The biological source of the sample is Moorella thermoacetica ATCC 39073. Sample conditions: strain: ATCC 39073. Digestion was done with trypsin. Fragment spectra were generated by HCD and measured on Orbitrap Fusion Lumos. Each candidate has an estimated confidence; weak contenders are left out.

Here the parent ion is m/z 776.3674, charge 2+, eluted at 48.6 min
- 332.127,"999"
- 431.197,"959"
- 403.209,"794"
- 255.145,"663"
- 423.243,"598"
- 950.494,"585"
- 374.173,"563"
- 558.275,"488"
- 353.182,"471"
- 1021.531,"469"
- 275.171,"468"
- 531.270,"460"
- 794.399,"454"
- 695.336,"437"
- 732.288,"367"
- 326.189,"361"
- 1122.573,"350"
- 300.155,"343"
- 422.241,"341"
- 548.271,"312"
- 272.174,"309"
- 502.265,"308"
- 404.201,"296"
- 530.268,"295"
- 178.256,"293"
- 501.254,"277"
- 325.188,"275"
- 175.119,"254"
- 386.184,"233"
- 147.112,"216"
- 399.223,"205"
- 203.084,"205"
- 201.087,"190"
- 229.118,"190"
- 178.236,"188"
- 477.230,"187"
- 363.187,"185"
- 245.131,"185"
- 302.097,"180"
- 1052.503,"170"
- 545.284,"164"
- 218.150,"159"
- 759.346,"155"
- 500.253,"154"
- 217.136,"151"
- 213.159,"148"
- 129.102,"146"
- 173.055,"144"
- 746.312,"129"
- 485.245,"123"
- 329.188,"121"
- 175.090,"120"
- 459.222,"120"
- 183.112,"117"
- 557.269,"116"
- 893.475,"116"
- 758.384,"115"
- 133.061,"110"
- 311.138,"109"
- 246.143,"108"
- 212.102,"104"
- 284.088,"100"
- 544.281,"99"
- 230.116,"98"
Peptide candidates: {"DGEQTAGVVFANSEK": 0.99}
Precursor mass error: -0.7 ppm
Intensity explained: 24%
Backbone bonds with an ion: 12 of 14
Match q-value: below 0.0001
Neutral mass: 1550.720 Da
Annotated peaks:
ion	m/z
y1	147.112
y3	363.187
y4	477.230
y5	548.271
y6	695.336
y7	794.399
y8	893.475
y9	950.494
y10	1021.531
y11	1122.573
b2	173.055
b3	302.097
y1-H2O	129.102
y4-H2O	459.222
y10-H2O 2+	502.265
b3-H2O	284.088